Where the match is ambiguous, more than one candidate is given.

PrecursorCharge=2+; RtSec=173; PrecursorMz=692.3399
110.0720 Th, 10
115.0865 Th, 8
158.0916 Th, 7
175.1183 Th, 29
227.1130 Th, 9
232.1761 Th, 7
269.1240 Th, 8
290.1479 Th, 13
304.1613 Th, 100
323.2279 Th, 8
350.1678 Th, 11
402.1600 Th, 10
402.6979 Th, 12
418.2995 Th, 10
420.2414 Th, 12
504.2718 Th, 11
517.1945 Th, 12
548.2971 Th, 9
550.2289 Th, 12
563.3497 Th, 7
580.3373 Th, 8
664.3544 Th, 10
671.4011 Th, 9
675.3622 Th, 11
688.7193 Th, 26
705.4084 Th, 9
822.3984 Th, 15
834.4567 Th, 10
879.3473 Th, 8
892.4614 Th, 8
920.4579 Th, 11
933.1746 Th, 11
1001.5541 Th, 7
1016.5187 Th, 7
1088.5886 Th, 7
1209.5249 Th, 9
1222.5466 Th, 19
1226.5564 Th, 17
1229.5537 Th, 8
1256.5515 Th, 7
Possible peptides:
- (+304.21)-LSAEEMDER: secure
Modifications: a TMTpro tag on the N-terminus; Calculated monoisotopic mass: 1382.6672 Da; Precursor error: -1.4 ppm; Intensity explained: 37%; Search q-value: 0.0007; Source protein: Ras GTPase-activating-like protein IQGAP2 (IQGAP2, Q13576); Organism: Homo sapiens; Observed mass: 1382.665 Da
Assigned peaks: y1 175.1183 | y2 304.1613 | y4 550.2289 | y7 879.3473 | b1 418.2995 | b4 705.4084 | b5 834.4567 | y1-NH3 158.0916 | y3-NH3 402.1600

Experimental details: Species sampled: Homo sapiens. Sample details: run type: fraction series; material: spinal cord tissue; extract: high-pH reversed-phase peptide fraction; fraction: 23. Cleavage enzyme: trypsin. Acquired on Orbitrap Astral with HCD.